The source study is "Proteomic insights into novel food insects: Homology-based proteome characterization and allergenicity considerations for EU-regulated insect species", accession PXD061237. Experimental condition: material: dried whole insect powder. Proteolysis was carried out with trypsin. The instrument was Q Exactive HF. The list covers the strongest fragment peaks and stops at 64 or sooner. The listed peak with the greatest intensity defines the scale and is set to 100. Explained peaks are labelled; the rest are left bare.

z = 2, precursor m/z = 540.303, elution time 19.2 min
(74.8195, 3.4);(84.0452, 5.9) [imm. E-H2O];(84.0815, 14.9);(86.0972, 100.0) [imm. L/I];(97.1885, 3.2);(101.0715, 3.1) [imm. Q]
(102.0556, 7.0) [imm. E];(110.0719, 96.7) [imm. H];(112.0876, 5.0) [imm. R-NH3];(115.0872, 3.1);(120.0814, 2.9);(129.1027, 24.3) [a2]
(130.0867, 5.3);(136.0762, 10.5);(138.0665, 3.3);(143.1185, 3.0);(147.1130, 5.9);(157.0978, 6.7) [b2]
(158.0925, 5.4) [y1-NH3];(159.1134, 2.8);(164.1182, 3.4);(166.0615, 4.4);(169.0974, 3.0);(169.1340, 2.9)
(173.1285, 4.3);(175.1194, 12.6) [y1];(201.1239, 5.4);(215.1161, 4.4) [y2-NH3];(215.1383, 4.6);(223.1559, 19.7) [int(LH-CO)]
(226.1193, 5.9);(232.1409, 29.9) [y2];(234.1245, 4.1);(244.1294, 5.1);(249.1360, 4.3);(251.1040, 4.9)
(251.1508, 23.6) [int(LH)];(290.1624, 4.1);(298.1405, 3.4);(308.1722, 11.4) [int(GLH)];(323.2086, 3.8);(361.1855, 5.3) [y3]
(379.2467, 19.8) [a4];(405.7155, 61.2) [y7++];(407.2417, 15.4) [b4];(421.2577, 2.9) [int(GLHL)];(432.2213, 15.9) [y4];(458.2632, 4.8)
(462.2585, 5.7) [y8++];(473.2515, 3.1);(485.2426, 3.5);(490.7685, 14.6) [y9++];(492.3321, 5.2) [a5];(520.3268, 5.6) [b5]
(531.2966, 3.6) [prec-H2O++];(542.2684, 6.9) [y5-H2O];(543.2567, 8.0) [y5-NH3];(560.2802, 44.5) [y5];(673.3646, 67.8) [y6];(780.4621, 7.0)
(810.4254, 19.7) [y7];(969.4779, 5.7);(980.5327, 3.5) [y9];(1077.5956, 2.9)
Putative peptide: VGLHLQAEGR - very high, 99%
Elemental formula: C46H78N16O14 | Intensity explained: 82%